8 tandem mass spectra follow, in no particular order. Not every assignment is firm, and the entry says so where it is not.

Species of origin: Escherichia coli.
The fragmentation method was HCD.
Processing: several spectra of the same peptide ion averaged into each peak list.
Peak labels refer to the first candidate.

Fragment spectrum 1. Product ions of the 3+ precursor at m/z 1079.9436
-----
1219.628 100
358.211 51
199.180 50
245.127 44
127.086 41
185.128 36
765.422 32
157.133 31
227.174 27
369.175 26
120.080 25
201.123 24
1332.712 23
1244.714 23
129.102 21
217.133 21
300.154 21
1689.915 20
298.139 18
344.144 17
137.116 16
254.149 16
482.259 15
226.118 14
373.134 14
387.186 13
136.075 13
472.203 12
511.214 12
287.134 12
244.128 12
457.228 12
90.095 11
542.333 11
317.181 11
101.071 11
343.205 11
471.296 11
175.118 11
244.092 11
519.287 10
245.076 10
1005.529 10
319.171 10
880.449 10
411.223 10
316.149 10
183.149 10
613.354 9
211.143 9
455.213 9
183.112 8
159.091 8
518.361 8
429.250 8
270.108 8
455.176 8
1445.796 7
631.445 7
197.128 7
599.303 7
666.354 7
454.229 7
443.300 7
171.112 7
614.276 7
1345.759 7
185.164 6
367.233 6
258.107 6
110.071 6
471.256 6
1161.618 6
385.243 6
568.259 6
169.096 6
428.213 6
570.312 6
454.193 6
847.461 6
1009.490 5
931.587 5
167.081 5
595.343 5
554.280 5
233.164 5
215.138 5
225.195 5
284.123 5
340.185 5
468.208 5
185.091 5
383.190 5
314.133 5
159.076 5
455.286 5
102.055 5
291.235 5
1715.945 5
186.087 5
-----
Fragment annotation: 291.235 -> y2; 518.361 -> y4; 631.445 -> y5; 931.587 -> y8; 1244.714 -> y11; 1345.759 -> y12; 1715.945 -> y16; 227.174 -> b2; 455.286 -> b4; 613.354 -> b6; 137.116 -> y1-H2O; 595.343 -> b6-H2O; 199.180 -> a2; 101.071 -> Q immonium; 102.055 -> E immonium
Match: IIDLSAIQDEVILVAADLTPSETAQLNLK[Label:13C(6)15N(2)]K[Label:13C(6)15N(2)]
ID confidence: 0.90

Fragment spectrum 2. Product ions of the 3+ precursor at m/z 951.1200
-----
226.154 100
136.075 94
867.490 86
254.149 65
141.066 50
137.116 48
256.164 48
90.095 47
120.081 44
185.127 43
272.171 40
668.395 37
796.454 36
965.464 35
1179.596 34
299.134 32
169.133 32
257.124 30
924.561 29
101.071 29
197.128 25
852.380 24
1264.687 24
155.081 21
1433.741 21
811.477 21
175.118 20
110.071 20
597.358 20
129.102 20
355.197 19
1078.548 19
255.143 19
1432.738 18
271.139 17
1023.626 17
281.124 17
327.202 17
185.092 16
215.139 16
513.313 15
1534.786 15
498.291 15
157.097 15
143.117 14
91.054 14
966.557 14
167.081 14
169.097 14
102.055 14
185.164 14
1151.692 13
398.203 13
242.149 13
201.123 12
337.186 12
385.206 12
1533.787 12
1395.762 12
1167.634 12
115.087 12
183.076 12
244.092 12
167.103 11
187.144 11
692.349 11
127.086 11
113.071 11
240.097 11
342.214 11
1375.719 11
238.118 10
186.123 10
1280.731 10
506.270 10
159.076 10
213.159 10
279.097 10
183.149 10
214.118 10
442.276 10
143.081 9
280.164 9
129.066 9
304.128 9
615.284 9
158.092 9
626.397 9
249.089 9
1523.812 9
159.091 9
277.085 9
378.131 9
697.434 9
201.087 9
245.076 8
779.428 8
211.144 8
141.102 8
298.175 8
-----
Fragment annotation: 159.076 -> b2; 141.066 -> b2-H2O; 304.128 -> b3-H2O; 101.071 -> Q immonium; 102.055 -> E immonium; 120.081 -> F immonium; 136.075 -> Y immonium
Match: ASYTMEFLK[Oxidation]YD[Oxidation]EAPSNVAQAVIEAR[Oxidation]
ID confidence: 0.60
Alternatives: IVEALENPGGAYQHNGM[Oxidation]NRHFPDIR, 0.05
More than one sequence is compatible with the scan.

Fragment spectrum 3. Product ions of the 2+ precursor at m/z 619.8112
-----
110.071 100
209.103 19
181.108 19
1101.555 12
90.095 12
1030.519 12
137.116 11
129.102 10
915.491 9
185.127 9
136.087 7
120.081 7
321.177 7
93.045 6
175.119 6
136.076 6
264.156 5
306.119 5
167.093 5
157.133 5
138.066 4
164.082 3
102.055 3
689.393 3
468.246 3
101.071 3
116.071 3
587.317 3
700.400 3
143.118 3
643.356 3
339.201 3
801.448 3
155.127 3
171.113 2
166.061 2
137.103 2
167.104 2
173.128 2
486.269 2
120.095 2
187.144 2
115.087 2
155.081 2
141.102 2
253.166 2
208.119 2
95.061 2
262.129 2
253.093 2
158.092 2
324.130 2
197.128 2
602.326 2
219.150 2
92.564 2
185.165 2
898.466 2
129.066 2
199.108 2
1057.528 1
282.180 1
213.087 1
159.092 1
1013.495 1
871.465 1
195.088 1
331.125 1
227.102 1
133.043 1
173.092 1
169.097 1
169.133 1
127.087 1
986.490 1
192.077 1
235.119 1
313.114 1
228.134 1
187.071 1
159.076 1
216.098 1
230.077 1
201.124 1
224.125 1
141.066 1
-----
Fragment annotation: 185.127 -> y1; 282.180 -> y2; 339.201 -> y3; 486.269 -> y4; 587.317 -> y5; 700.400 -> y6; 801.448 -> y7; 915.491 -> y8; 1030.519 -> y9; 1101.555 -> y10; 209.103 -> b2; 324.130 -> b3; 898.466 -> y8-NH3; 1013.495 -> y9-NH3; 306.119 -> b3-H2O; 181.108 -> a2; 127.087 -> GP-CO internal; 155.081 -> GP internal; 159.076 -> AD-CO internal; 187.071 -> AD internal; 216.098 -> NT internal; 230.077 -> DN internal; 313.114 -> DNT-H2O internal; 331.125 -> DNT internal; 110.071 -> H immonium; 120.081 -> F immonium
Match: HADNTLTFGPR[Label:13C(6)15N(4)]
ID confidence: 0.99

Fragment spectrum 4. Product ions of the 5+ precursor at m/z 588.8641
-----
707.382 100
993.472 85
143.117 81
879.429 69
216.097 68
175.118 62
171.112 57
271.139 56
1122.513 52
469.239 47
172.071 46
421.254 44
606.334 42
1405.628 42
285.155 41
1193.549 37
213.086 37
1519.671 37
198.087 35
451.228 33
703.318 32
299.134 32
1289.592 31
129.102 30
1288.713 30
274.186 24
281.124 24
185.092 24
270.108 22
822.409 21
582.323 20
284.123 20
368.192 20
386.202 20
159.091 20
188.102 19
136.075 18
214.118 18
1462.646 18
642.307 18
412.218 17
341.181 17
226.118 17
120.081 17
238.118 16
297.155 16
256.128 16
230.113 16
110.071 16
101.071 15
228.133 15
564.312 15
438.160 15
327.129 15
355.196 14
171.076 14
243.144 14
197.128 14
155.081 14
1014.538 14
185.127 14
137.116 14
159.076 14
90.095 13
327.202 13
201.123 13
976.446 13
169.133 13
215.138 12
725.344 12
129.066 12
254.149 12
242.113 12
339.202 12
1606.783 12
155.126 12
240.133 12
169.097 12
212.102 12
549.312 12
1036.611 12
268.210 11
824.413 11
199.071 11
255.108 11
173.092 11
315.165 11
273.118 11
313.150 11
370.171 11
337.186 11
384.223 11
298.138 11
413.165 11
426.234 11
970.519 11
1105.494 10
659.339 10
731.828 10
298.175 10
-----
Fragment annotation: 175.118 -> y1; 274.186 -> y2; 421.254 -> y3; 549.312 -> y4; 606.334 -> y5; 707.382 -> y6; 822.409 -> y7; 879.429 -> y8; 993.472 -> y9; 1122.513 -> y10; 1193.549 -> y11; 1405.628 -> y13; 703.318 -> y13 2+; 1462.646 -> y14; 731.828 -> y14 2+; 1519.671 -> y15; 1289.592 -> y26 2+; 216.097 -> b3; 976.446 -> y9-NH3; 1105.494 -> y10-NH3; 198.087 -> b3-H2O; 299.134 -> b4-CH4SO; 370.171 -> b5-CH4SO; 188.102 -> a3; 212.102 -> GGP internal; 230.113 -> TGA internal; 255.108 -> NTG-H2O internal; 270.108 -> GPD internal; 273.118 -> NTG internal; 284.123 -> PDA internal; 297.155 -> VNT-H2O internal; 315.165 -> VNT internal; 327.129 -> GGPD internal; 413.165 -> PDAE internal; 101.071 -> Q immonium; 120.081 -> F immonium
Match: SGAM[Oxidation]ATDTVVNTGAEGGPDAENGDTGQFVR
ID confidence: 0.99

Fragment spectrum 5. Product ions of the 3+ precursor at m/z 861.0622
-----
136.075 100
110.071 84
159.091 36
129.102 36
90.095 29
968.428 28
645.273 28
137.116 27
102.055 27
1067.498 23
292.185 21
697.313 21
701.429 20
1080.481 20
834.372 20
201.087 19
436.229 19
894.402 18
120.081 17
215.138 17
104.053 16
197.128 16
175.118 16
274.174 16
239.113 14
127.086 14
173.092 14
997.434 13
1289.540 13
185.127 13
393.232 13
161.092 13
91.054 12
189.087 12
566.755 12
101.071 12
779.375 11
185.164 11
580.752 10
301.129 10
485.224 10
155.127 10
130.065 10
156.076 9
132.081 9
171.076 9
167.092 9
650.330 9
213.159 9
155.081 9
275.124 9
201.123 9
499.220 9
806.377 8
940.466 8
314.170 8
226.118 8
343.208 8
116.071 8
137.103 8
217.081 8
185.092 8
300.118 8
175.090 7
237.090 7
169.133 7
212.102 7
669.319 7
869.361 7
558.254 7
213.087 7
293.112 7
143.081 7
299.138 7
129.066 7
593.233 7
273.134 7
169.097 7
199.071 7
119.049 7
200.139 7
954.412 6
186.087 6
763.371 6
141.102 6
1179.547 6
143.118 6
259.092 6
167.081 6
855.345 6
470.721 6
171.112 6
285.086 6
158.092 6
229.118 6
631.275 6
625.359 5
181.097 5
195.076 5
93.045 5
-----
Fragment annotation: 155.127 -> y1; 292.185 -> y2; 393.232 -> y3; 650.330 -> y5; 779.375 -> y6; 894.402 -> y7; 1080.481 -> y8; 1179.547 -> y9; 189.087 -> b2; 697.313 -> b6; 834.372 -> b7; 997.434 -> b8; 499.220 -> b8 2+; 580.752 -> b9 2+; 1289.540 -> b10; 645.273 -> b10 2+; 137.116 -> y1-H2O; 274.174 -> y2-H2O; 171.076 -> b2-H2O; 300.118 -> b3-H2O; 161.092 -> a2; 669.319 -> a6; 806.377 -> a7; 593.233 -> HYYE internal; 101.071 -> Q immonium; 102.055 -> E immonium; 110.071 -> H immonium; 136.075 -> Y immonium; 159.091 -> W immonium
Match: TSEELHHYYEIVWDEEQTHK[Label:13C(6)15N(2)]
ID confidence: 0.99

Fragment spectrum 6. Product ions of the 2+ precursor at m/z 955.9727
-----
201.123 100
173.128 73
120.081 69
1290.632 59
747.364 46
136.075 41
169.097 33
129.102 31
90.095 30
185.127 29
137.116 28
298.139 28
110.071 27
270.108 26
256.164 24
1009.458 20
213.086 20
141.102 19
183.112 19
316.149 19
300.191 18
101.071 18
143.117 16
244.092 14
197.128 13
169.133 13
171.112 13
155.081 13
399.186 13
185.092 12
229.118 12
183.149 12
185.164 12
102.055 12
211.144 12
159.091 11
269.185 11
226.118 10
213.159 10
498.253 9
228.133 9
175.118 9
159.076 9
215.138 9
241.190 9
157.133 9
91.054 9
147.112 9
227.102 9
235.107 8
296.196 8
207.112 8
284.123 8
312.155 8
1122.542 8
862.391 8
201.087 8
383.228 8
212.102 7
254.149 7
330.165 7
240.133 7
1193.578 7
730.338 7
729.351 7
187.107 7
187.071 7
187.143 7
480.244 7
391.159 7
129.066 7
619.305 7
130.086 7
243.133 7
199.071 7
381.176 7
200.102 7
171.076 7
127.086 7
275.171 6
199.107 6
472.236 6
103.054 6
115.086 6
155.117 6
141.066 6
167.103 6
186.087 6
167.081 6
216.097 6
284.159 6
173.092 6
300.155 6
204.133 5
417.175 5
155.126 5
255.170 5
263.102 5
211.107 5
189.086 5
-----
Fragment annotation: 175.118 -> y1; 201.123 -> b2; 300.191 -> b3; 747.364 -> y13-NH3 2+; 183.112 -> b2-H2O; 383.228 -> b4-H2O; 498.253 -> b5-H2O; 173.128 -> a2; 298.139 -> VTD-H2O internal; 312.155 -> TDL-H2O internal; 316.149 -> VTD internal; 330.165 -> TDL internal; 102.055 -> E immonium; 120.081 -> F immonium
Match: SLVTDLPAIF[Deamidated]DQ[Deamidated]FSEAR
ID confidence: 0.55

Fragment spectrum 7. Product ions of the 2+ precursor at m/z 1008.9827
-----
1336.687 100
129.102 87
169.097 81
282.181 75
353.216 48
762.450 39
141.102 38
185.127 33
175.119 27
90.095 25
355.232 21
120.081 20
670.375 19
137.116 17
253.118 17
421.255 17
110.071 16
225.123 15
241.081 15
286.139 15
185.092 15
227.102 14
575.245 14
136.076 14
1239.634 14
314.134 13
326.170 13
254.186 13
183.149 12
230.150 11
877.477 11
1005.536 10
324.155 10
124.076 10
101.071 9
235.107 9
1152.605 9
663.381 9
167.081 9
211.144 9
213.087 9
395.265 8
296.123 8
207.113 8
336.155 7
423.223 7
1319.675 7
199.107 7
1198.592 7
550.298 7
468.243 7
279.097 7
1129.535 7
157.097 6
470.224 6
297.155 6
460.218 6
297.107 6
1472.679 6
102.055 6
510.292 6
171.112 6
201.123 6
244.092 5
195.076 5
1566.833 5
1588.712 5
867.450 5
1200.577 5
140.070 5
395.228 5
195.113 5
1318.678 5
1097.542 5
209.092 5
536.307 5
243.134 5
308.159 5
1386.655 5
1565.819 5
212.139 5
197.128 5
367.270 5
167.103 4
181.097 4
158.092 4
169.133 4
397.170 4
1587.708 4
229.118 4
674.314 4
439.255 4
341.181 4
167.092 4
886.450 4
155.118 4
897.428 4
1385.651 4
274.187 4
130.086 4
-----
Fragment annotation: 102.055 -> E immonium
Match: [Carbamyl]-AGLINSGGAAGGETDLSDAVR[Carbamyl]
ID confidence: 0.60

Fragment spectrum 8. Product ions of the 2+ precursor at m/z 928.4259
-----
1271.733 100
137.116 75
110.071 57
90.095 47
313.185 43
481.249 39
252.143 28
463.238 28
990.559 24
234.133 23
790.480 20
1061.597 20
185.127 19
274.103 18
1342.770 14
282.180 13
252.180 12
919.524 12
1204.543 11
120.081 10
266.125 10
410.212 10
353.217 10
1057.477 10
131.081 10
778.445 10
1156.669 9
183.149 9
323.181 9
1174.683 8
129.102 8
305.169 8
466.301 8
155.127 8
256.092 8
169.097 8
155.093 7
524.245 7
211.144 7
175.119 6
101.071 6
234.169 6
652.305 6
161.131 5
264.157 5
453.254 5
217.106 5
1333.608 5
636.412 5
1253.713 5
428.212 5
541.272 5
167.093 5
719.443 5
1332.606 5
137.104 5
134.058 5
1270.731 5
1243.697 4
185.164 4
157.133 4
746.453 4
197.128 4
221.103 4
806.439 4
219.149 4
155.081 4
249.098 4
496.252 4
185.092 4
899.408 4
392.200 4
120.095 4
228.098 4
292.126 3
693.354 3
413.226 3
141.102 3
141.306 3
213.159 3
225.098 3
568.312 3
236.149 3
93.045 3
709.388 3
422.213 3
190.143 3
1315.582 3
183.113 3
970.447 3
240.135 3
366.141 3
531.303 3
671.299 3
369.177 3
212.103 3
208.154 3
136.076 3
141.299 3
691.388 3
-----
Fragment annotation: 185.127 -> y1; 313.185 -> y2; 428.212 -> y3; 671.299 -> y5; 899.408 -> y7; 970.447 -> y8; 1057.477 -> y9; 1204.543 -> y10; 1332.606 -> y11; 274.103 -> b3; 524.245 -> b5; 652.305 -> b6; 1315.582 -> y11-NH3; 256.092 -> b3-H2O; 369.177 -> b4-H2O; 496.252 -> a5; 101.071 -> Q immonium; 110.071 -> H immonium; 120.081 -> F immonium; 1333.608 -> y11 iso1
Match: DGTIHQFSAVEQDDQR[Label:13C(6)15N(4)]
ID confidence: 0.99